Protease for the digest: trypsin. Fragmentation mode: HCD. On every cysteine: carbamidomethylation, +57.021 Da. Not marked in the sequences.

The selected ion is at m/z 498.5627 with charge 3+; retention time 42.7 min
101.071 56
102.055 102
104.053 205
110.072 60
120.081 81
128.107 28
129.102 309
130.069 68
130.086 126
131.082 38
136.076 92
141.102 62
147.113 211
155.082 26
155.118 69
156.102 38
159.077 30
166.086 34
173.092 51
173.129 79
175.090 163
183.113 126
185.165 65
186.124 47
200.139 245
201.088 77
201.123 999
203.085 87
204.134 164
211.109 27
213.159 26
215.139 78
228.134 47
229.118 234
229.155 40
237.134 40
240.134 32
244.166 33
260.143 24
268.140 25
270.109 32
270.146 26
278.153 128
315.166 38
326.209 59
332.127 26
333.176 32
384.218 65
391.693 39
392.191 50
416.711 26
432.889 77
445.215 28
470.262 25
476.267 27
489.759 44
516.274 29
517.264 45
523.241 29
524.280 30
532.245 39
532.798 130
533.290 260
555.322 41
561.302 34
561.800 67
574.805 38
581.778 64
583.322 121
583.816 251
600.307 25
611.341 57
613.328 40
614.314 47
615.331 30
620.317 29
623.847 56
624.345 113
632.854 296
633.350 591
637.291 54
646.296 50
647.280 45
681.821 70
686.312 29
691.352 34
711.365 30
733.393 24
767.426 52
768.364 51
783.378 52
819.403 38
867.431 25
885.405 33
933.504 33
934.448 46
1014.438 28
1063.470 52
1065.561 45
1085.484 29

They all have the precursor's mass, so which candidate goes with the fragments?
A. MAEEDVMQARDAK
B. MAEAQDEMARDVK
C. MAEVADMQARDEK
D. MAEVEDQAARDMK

Result: D, MAEVEDQAARDMK. Matched b and y ions per candidate: 9 for A, 6 for B, 8 for C and 13 for D.

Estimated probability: 99%
What each peak is: y1 (147.11), y2 (278.15), y5 (620.32), y6 (691.35), y7 (819.40), y8 (934.45), y9 (1063.47), y9^2+ (532.25), y10^2+ (581.78), y11^2+ (646.30), y12^2+ (681.82), b2 (203.09), b3 (332.13), y1-H2O (129.10), y1-NH3 (130.09), y2-H2O (260.14), y9-H2O^2+ (523.24), y11-H2O^2+ (637.29), a2 (175.09), Q immonium (101.07), E immonium (102.06), M immonium (104.05)